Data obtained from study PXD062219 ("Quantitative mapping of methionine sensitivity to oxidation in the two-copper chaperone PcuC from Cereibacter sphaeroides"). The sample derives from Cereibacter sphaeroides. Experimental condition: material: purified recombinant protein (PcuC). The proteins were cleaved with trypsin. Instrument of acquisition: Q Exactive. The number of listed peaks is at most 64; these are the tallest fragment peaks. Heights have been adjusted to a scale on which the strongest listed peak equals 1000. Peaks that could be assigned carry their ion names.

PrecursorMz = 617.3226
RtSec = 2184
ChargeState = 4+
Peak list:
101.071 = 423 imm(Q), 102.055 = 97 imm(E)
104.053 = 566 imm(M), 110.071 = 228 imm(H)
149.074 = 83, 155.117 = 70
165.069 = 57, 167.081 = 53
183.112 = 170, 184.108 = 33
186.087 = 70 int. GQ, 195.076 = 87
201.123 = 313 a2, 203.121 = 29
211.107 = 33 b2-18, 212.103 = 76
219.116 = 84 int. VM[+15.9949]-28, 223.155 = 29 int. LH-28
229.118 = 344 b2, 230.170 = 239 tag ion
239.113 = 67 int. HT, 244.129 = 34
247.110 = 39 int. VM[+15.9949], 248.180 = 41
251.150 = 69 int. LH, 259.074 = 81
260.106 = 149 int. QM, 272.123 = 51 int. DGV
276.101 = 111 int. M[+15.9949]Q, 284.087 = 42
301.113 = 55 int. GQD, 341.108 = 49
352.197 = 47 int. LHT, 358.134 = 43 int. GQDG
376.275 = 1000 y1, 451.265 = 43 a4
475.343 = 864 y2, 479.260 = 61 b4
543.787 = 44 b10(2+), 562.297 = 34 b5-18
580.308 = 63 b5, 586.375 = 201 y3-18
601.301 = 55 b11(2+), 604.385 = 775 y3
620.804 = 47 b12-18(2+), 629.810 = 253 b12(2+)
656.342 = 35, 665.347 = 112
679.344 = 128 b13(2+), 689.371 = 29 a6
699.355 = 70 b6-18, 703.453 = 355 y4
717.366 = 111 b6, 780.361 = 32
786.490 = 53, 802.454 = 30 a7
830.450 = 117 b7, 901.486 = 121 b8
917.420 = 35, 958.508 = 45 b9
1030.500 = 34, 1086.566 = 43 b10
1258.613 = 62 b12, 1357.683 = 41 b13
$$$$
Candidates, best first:
1. VELHTHLAGQDGVM[+15.9949]QMVEVK[+229.1629] [more likely than not, 70%]
2. VELHTHLAGQDGVMQM[+15.9949]VEVK[+229.1629] [less likely, 25%]
Same sequence; the site is what is uncertain.